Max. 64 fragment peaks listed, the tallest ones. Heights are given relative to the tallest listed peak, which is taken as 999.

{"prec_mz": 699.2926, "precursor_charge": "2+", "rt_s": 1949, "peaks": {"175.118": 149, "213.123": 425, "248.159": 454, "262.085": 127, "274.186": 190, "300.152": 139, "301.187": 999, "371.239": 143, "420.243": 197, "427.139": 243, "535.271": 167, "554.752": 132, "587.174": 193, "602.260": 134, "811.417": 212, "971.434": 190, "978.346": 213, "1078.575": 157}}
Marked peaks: nothing assigned
Proposed sequence: unidentified
Precursor neutral mass: 1396.571 Da

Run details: The sample was sourced from Nitrospira marina Nb-295. Conditions of this sample: strain: Nb-295; material: cells. The peptides come from proteins digested with trypsin. Instrument = Q Exactive.